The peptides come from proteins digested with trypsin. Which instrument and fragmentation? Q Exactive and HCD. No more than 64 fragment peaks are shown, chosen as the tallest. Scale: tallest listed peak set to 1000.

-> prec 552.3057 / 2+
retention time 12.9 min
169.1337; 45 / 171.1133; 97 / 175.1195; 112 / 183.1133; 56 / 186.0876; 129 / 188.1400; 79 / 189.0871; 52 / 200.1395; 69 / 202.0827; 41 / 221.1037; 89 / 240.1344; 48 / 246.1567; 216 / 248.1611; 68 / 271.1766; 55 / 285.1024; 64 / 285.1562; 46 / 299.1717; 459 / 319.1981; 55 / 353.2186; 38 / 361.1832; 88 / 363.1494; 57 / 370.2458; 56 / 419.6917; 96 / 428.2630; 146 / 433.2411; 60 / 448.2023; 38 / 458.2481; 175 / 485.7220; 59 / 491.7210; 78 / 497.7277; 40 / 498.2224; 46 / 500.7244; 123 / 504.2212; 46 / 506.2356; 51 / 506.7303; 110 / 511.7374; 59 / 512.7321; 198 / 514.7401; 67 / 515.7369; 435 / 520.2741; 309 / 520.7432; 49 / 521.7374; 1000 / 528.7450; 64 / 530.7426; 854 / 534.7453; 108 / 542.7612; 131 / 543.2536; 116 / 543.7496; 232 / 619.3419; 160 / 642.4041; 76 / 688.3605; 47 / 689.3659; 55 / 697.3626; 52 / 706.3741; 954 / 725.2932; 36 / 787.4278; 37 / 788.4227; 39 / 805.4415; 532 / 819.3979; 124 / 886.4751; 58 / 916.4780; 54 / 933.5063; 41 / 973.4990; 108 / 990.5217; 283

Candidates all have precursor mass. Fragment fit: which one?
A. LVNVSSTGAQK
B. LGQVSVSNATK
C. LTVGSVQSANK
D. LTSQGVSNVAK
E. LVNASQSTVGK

Answer: B

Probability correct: 99%
Assigned peaks:
* 171.11 = b2
* 248.16 = y2
* 271.18 = a3
* 285.16 = internal GQV
* 299.17 = b3
* 319.20 = y3
* 433.24 = y4
* 458.25 = y9-H2O^2
* 520.27 = y5
* 619.34 = y6
* 688.36 = y7-H2O
* 706.37 = y7
* 787.43 = y8-H2O
* 788.42 = y8-NH3
* 805.44 = y8
* 916.48 = y9-NH3
* 933.51 = y9
* 973.50 = y10-NH3
* 990.52 = y10